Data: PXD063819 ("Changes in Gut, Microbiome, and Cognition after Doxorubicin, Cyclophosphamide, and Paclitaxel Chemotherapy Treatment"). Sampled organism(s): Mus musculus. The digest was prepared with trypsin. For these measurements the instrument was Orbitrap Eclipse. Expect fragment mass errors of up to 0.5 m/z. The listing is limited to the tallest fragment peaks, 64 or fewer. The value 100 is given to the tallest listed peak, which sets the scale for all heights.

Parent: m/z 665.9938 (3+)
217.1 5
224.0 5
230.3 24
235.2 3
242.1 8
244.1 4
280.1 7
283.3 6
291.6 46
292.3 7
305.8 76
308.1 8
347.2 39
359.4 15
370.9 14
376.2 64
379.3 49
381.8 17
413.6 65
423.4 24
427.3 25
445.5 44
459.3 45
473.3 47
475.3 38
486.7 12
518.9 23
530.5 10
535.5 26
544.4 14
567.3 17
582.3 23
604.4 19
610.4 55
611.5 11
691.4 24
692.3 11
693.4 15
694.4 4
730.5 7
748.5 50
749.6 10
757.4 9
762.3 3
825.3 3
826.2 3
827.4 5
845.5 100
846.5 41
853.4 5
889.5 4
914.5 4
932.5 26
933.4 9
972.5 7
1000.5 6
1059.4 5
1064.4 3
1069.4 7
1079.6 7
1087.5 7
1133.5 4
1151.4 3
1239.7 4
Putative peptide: [TMT6plex]-ENHM[Oxidation]C[Carbamidomethyl]FSPGSEVK[TMT6plex]
Chance of being right: 99%
Mods: a TMT 6/10/11-plex tag on the N-terminus, oxidation on M4, carbamidomethylation on C5 and a TMT 6/10/11-plex tag on K13; Mass error: -0.0 ppm; Neutral mass: 1994.960 Da; Order not fixed by the main ion series: E1-N2
Fragment assignments: b3(2+) = 305.8, y1 = 376.2, b4(2+) = 379.3, y6(2+) = 423.4, b5(2+) = 459.3, b2 = 473.3, y2 = 475.3, b7-H2O(2+) = 567.3, a3 = 582.3, y3 = 604.4, b3 = 610.4, b3 isotope = 611.5, y4 = 691.4, y4 isotope = 692.3, y5 = 748.5, y5 isotope = 749.6, b4 = 757.4, y11(2+) = 762.3, y6 = 845.5, y6 isotope = 846.5, y7-H2O = 914.5, y7 = 932.5, y7 isotope = 933.4, b6 = 1064.4, y8 = 1079.6, b7-H2O = 1133.5, b7 = 1151.4, y9 = 1239.7